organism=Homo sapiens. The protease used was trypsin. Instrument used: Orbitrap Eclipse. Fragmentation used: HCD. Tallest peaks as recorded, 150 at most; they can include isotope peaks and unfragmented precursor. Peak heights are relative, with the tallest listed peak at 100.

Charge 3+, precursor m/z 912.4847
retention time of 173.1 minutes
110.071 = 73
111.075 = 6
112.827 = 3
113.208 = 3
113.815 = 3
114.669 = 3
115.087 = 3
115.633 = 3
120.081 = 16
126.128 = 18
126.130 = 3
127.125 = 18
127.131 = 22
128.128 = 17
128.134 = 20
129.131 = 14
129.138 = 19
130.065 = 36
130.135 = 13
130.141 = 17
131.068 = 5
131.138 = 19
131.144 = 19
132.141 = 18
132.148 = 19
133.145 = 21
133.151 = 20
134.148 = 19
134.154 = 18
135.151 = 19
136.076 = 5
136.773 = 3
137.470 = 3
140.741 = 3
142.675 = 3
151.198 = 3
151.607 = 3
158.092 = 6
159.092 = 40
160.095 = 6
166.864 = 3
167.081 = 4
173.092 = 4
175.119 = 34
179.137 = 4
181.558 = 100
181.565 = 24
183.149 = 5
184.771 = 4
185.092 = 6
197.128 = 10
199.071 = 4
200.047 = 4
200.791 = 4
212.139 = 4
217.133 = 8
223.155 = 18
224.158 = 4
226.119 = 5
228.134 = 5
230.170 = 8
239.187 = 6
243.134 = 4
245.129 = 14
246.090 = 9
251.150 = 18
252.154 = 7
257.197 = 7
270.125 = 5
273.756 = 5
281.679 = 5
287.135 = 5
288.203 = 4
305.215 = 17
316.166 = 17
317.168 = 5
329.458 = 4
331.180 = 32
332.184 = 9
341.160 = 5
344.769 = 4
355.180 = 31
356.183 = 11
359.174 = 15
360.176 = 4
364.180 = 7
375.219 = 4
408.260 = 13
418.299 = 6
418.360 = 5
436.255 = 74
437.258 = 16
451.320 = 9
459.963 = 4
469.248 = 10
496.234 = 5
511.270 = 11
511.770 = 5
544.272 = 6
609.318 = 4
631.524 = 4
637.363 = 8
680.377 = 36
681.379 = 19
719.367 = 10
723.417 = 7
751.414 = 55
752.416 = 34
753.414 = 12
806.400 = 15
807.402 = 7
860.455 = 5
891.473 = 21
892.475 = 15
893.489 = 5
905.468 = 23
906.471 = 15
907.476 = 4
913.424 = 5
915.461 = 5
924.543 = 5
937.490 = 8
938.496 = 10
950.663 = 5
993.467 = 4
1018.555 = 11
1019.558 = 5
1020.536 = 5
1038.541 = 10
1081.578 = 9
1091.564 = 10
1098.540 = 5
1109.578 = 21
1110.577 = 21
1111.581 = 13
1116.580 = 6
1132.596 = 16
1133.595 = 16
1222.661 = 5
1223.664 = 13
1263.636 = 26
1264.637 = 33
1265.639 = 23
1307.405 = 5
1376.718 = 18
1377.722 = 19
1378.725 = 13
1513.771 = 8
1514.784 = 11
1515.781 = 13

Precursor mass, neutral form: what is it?
Mass (neutral) 2734.432 Da, computed as (m/z − 1.00728) × 3.

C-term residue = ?
R, that is, arginine.

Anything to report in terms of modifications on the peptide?
Modified: yes (a TMTpro tag on the N-terminus).

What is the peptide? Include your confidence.
#1 [TMTpro]-MPFAWTAIHLMNIVSSAGSLER | 99%

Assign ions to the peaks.
436.255 b1, 110.071 immonium H, 751.414 b4, 159.092 immonium W, 680.377 b3, 175.119 y1, 752.416 b4 iso1, 1264.637 y12 iso1, 1263.636 y12, 905.468 y9, 1265.639 y12 iso2, 127.131 tag reporter, 133.145 tag reporter, 891.473 y17-NH3++, 1110.577 b7 iso1, 1109.578 b7, 133.151 tag reporter, 128.134 tag reporter, 129.138 tag reporter, 134.148 tag reporter, 131.144 tag reporter, 131.138 tag reporter, 1377.722 y13 iso1, 135.151 tag reporter, 132.148 tag reporter, 681.379 b3 iso1, 251.150 int IH, 132.141 tag reporter, 127.125 tag reporter, 134.154 tag reporter, 223.155 int IH-CO, 1376.718 y13, 126.128 tag reporter, 130.141 tag reporter, 305.215 whole tag, 316.166 int PFA, 128.128 tag reporter, 1132.596 y11, 1133.595 y11 iso1, 437.258 b1 iso1, 120.081 immonium F, 359.174 int AWT, 806.400 y8, 906.471 y9 iso1, 129.131 tag reporter, 245.129 int PF, 1111.581 b7 iso2, 130.135 tag reporter, 408.260 a1, 1378.725 y13 iso2, 1515.781 y14 iso2, 753.414 b4 iso2, 1514.784 y14 iso1, 1018.555 y10, 1038.541 b6, 719.367 y7, 1091.564 b7-H2O, 246.090 int MN, 1081.578 a7, 1513.771 y14, 217.133 int PF-CO, 937.490 b5, 252.154 int IH iso1, 807.402 y8 iso1, 723.417 a4, 160.095 immonium W iso1, 111.075 immonium H iso1, 1116.580 b18++, 544.272 y5-NH3, 158.092 y1-NH3, 228.134 int NI, 1222.661 b8, 1020.536 b6-H2O, 287.135 y2-NH3, 496.234 int HLMN, 317.168 int PFA iso1, 1019.558 y10 iso1, 341.160 int AWT-H2O, 360.176 int AWT iso1, 907.476 y9 iso2, 224.158 int IH-CO iso1, 173.092 int TA, 243.134 int LE, 126.130 tag reporter

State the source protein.
Dedicator of cytokinesis protein 7 (DOCK7, Q96N67), residues 396 to 417.

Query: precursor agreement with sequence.
Computed m/z 912.4826, giving +2.3 ppm error.

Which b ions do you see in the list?
b1, b3, b4, b5, b6, b7, b8 and b18.